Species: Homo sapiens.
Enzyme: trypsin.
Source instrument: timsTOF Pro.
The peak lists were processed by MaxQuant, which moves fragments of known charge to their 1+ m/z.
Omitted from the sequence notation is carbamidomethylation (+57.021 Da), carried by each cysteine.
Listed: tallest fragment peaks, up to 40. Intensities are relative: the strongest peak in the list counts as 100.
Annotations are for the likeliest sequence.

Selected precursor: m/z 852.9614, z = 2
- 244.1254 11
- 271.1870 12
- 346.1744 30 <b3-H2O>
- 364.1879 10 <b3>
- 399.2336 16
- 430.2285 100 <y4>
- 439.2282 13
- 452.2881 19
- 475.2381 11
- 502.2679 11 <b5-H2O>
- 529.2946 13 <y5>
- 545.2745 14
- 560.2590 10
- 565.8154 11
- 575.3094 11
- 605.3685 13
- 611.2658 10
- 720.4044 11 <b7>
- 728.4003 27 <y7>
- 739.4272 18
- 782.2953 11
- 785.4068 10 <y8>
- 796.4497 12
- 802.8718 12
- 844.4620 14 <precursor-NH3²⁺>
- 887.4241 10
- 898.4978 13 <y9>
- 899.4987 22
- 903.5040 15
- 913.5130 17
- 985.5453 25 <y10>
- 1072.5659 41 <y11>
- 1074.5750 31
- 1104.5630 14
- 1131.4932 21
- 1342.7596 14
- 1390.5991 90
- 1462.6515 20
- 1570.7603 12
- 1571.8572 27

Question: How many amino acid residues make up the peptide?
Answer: Its length is 17 residues.

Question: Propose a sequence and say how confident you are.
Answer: YSIVGLSSLGAQVPDAK
Chance of being right: 99%
Not ruled out: nothing close

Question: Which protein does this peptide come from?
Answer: Dolichyl-diphosphooligosaccharide--protein glycosyltransferase subunit 2 (RPN2, P04844), residues 53 to 69.

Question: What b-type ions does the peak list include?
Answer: b3 and b7.

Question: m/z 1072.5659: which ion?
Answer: The ion at m/z 1072.5659 is y11, corresponding to the last 11 residues (SSLGAQVPDAK), charge 1+.

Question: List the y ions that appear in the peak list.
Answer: y4, y5, y7, y8, y9, y10 and y11.